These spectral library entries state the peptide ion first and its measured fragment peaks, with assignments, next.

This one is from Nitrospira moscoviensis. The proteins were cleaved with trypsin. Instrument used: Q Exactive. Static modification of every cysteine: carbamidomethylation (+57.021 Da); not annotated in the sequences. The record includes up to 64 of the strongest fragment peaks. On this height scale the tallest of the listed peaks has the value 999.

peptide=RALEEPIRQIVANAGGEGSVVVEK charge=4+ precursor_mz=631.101
186.09 157 AN internal
187.07 177 GE internal
199.14 55 VV internal
212.10 47
226.12 88 GSV-H2O internal
229.12 37 VE internal
240.13 52
244.09 77 GGE internal
244.13 61 GSV internal
258.15 160 y2-H2O
276.16 194 y2
309.16 34
315.20 33
327.17 42
343.20 119 GSVV internal
347.09 62
355.16 67
375.22 340 y3
442.27 56
454.23 50
470.27 105 b4
472.24 37 y10-NH3^2+
474.29 275 y4
483.28 70 b8^2+
521.30 94 b14^3+
538.80 36 b9-NH3^2+
547.31 261 b9^2+
571.32 41
573.36 108 y5
589.86 158
595.35 34
599.32 158 b5
603.85 547 b10^2+
639.39 173
644.87 38 b11-NH3^2+
653.39 615 b11^2+
660.39 105 y6
674.91 154
688.91 623 b12^2+
697.42 71
699.41 37 y7-H2O
717.42 565 y7
723.92 34
731.93 152
737.41 77 b13-NH3^2+
745.93 999 b13^2+
767.45 222
781.45 123 b14^2+
787.95 35
795.96 49
796.47 44
801.44 87 b15-NH3^2+
809.96 168 b15^2+
815.96 52
824.47 65
828.45 39 y8-H2O
829.95 131 b16-NH3^2+
838.47 233 b16^2+
846.46 84 y8
903.48 186 y9
960.50 256 y10
966.01 38 b19-H2O^2+
1031.54 39 y11
1076.59 34 b9-NH3
Conf.: very strong

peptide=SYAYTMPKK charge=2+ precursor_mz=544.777
84.05 41
84.08 169 immonium K-NH3
86.10 256
87.06 46
101.07 39
110.07 119
112.09 33
117.58 19
120.08 73
123.08 34
129.10 434 y1-H2O
130.09 72 y1-NH3
131.08 67
136.08 426 immonium Y
143.08 27
143.12 23
147.11 159 y1
155.08 19
157.13 44
159.08 100
159.09 29
166.06 27
175.12 102
178.09 54
183.11 20
185.09 22
197.13 21
200.14 30
201.12 25
205.99 21
207.11 105 YA-CO internal
209.03 28
213.12 22
223.11 999 a2
226.16 300 PK internal
228.13 28
230.11 78
233.17 21
234.15 19
235.11 46 YA internal
242.15 24
244.17 36
251.10 250 b2
275.21 40 y2
289.10 55
304.94 47
318.14 29 AYT-H2O internal
322.14 54 b3
336.16 40 AYT internal
354.25 20 y3-H2O
370.25 21
372.26 289 y3
401.73 29
408.90 26
503.30 35 y4
604.35 39 y5
648.31 108
719.34 41
729.39 20
746.37 62
767.40 56
826.44 22
838.45 126 y7
859.45 25
Conf.: very strong

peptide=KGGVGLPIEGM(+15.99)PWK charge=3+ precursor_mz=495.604
110.07 207
115.09 69
120.08 724
125.07 44
129.10 445 y1-H2O
130.07 62
130.09 135 y1-NH3
136.08 197
141.10 57
143.12 61
144.08 61
147.11 175 y1
157.13 75
159.09 98 immonium W
173.13 54
175.12 183
183.11 61
183.15 415
185.17 42
186.12 44 b2
187.14 83
197.17 63
201.12 77
211.15 121
217.10 60
223.09 166
251.13 44
253.10 119
253.14 99
256.15 152
265.10 66
267.12 61
271.14 59 GGVG internal
284.14 182
295.12 263
295.15 210
296.03 46
307.12 106
316.10 50
327.20 58 GVGL internal
333.19 63 y2
340.19 48 PIE internal
354.21 42
356.23 76
359.24 79
381.22 67 b5-H2O
384.22 74
399.24 184 b5
430.25 448 y3
472.32 90
484.33 172 a6
487.25 44 y8^2+
512.32 999 b6
570.31 56 y5-CH4SO
609.37 61 b7
634.30 124 y5
681.34 87
694.35 43
699.35 217 y6-CH4SO
722.45 45 b8
763.35 240 y6
764.34 67
812.42 78
922.45 41
Conf.: very strong

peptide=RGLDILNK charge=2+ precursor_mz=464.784
70.07 162
72.00 75
72.08 182
74.06 35
84.05 34
84.08 269 immonium K-NH3
86.10 999 immonium L/I
87.06 80 immonium N
91.06 34
101.07 30
102.06 34
110.07 199
111.08 23
112.09 24 immonium R-NH3
115.09 29
120.08 176
123.08 25
129.10 447 y1-H2O
130.09 151 y1-NH3
136.08 79
141.10 20
142.12 28
143.12 26
147.11 193 y1
155.08 21
157.10 20
157.13 97
158.09 27
159.08 22
159.09 59
166.06 144
175.12 92
185.13 26
187.14 28
191.97 71
204.14 35
205.04 64
207.11 42
209.09 37
223.06 26
226.12 118
228.14 20
233.17 80
244.13 63 y2-NH3
260.20 31
261.16 115 y2
267.11 28
279.12 50
324.15 21
359.03 42
361.03 140
424.22 28
431.09 21
442.24 265 b4
453.19 25
499.30 125
553.31 66
555.33 166 b5
617.31 22
640.42 62 a6
646.37 59
668.41 59 b6
782.45 25 b7
783.44 21
Conf.: strong

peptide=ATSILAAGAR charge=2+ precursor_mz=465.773
70.07 550
72.08 302
72.10 49
72.10 96
74.06 147 immonium T
83.06 54
84.05 126
84.08 280
86.10 999 immonium L/I
87.06 61
100.08 129
101.07 83
102.06 102
110.06 53
110.07 283
112.09 62 immonium R-NH3
115.09 77
120.08 219
123.08 114
127.09 79
129.10 380
130.09 128
131.08 58
136.08 255
141.10 50
145.10 291 a2
147.11 155
155.08 117 b2-H2O
155.12 72
157.13 113
158.09 108 y1-NH3
169.10 48
173.09 208 b2
173.13 216
175.12 292 y1
185.13 59
185.17 54
189.06 90
201.12 97
204.13 80
207.06 158
224.10 176
225.07 816
225.11 181
226.12 47
239.09 76
242.11 270 b3-H2O
260.12 49 b3
263.13 931
265.10 129
286.15 86 y3-NH3
301.19 47
303.18 84 y3
314.21 56 SIL internal
327.21 51
355.20 67 b4-H2O
357.19 48 y4-NH3
361.03 48
362.03 64
374.22 223 y4
445.25 559 y5
558.34 488 y6
671.42 115 y7
758.46 215 y8
Conf.: very strong